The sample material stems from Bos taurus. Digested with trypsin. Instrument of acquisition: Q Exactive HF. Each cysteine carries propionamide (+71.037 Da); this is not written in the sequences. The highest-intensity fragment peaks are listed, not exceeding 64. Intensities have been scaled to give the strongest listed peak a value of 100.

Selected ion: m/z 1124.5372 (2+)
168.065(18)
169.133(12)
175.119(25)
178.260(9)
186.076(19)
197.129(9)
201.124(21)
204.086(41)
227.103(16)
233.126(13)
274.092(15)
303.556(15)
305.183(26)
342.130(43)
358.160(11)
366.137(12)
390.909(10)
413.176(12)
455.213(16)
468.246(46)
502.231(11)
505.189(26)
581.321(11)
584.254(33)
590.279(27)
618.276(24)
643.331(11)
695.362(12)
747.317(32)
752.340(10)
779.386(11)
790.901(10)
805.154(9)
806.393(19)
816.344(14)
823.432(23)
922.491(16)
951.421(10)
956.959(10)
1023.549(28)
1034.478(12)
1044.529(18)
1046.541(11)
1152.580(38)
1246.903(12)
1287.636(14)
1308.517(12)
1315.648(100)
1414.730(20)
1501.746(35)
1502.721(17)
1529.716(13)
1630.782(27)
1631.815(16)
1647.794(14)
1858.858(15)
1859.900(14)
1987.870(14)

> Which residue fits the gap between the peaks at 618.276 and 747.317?
The peaks are 129.041 apart, matching glutamate (E) with residue mass 129.043.

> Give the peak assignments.
201.124: y2-NH3
227.103: int. PE
233.126: a2
305.183: y3
342.130: int. PED
358.160: int. EDL
455.213: int. PEDL
468.246: y4
505.189: b4
581.321: y5
584.254: int. PEDLE
590.279: a5
618.276: b5
695.362: y6
747.317: b6
806.393: y7-NH3
816.344: b7-H2O
823.432: y7
922.491: y8
1023.549: y9
1034.478: y18-NH3^2+
1152.580: y10
1315.648: y11
1414.730: y12
1501.746: y13
1630.782: y14

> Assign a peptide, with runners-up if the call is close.
YPEDLESVYETVQNIYSAK 99%